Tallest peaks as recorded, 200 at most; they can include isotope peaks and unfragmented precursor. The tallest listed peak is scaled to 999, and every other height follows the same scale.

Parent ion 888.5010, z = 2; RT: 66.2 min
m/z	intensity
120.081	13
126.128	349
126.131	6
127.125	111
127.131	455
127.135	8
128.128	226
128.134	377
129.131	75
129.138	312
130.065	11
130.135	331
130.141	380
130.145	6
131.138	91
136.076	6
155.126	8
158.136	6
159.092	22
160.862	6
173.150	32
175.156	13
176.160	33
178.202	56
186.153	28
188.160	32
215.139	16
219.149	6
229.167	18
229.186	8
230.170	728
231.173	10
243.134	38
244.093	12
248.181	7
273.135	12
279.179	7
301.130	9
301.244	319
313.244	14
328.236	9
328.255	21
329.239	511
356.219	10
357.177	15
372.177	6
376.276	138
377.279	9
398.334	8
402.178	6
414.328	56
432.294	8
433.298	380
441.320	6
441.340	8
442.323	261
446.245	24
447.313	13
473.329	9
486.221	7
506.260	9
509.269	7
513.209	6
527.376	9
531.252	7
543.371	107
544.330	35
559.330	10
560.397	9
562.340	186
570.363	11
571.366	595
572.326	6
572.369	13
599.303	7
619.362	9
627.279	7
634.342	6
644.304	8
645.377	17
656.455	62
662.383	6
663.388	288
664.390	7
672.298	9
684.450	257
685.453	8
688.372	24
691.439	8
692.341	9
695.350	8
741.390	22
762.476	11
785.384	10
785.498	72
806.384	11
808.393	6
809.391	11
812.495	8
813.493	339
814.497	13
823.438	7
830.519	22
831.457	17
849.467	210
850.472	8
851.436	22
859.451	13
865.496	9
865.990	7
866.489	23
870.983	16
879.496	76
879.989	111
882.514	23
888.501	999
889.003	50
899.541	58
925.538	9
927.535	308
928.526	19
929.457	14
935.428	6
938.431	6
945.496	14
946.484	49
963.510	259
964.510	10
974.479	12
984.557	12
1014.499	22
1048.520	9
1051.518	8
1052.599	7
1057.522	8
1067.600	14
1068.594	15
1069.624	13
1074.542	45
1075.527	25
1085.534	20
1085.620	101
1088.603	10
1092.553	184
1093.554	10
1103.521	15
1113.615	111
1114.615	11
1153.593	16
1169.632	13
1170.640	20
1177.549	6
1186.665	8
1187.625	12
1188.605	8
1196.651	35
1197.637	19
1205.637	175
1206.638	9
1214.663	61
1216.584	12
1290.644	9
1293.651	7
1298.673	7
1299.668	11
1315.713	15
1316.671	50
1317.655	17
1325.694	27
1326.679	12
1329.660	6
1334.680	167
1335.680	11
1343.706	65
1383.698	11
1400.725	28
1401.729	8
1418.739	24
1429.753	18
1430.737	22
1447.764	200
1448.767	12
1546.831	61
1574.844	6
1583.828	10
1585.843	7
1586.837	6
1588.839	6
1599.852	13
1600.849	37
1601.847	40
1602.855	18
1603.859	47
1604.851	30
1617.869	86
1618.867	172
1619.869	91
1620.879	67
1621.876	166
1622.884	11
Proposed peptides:
* [+229.1629]-VIELENWTEGK[+229.1629] 99%
Mods: a TMT 6/10/11-plex tag on the N-terminus and a TMT 6/10/11-plex tag on K11 | Monoisotopic mass: 1774.9871 Da | Matched intensity: 84% | Cleavages seen: 10 of 10 | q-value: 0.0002
Fragment annotation: [(126.128, "reporter"), (126.131, "reporter"), (127.125, "reporter"), (127.131, "reporter"), (127.135, "reporter"), (128.128, "reporter"), (128.134, "reporter"), (129.131, "reporter"), (129.138, "reporter"), (130.135, "reporter"), (130.141, "reporter"), (130.145, "reporter"), (131.138, "reporter"), (159.092, "immonium W"), (215.139, "internal IE-CO"), (230.170, "whole tag"), (231.173, "whole tag iso1"), (243.134, "internal IE"), (244.093, "internal EN"), (273.135, "internal NW-CO"), (301.130, "internal NW"), (301.244, "a1"), (329.239, "b1"), (356.219, "internal IEL"), (357.177, "internal LEN"), (372.177, "internal ELE"), (376.276, "y1"), (377.279, "y1 iso1"), (402.178, "internal NWT"), (414.328, "a2"), (433.298, "y2"), (442.323, "b2"), (486.221, "internal ELEN"), (543.371, "a3"), (544.330, "y3-H2O"), (562.340, "y3"), (571.366, "b3"), (572.369, "b3 iso1"), (645.377, "y4-H2O"), (656.455, "a4"), (663.388, "y4"), (664.390, "y4 iso1"), (684.450, "b4"), (685.453, "b4 iso1"), (785.498, "a5"), (813.493, "b5"), (814.497, "b5 iso1"), (831.457, "y5-H2O"), (849.467, "y5"), (850.472, "y5 iso1"), (879.496, "p-H2O 2+"), (879.989, "p-NH3 2+"), (888.501, "p 2+"), (889.003, "p 2+ iso1"), (899.541, "a6"), (927.535, "b6"), (945.496, "y6-H2O"), (946.484, "y6-NH3"), (963.510, "y6"), (964.510, "y6 iso1"), (1074.542, "y7-H2O"), (1075.527, "y7-NH3"), (1085.620, "a7"), (1092.553, "y7"), (1093.554, "y7 iso1"), (1113.615, "b7"), (1114.615, "b7 iso1"), (1186.665, "a8"), (1187.625, "y8-H2O"), (1188.605, "y8-NH3"), (1196.651, "b8-H2O"), (1197.637, "b8-NH3"), (1205.637, "y8"), (1206.638, "y8 iso1"), (1214.663, "b8"), (1315.713, "a9"), (1316.671, "y9-H2O"), (1317.655, "y9-NH3"), (1325.694, "b9-H2O"), (1326.679, "b9-NH3"), (1334.680, "y9"), (1335.680, "y9 iso1"), (1343.706, "b9"), (1383.698, "b10-NH3"), (1400.725, "b10"), (1401.729, "b10 iso1"), (1429.753, "y10-H2O"), (1430.737, "y10-NH3"), (1447.764, "y10"), (1448.767, "y10 iso1")]
Apparently also in the isolation window: [+229.1629]-SEIEYYAMLAK[+229.1629] [z=2] - b2 446.245, y2 447.313, b3 559.330, y3 560.397, b4 688.372, y4 691.439, y5 762.476, b5 851.436, y6 925.538, b6 1014.499, b7 1085.534, y7 1088.603, b8 1216.584, b9 1329.660

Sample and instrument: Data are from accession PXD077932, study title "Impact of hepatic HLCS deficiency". Sample from Mus musculus. Sample details: run type: fraction series; material: liver; genotype: Hlcs floxed; time: 24 h fasted; tmt mix: eGFP-injected control and iCre-injected Hlcs liver knockout; fraction: 5. Digested with trypsin. Instrument and fragmentation method: Orbitrap Fusion Lumos, HCD.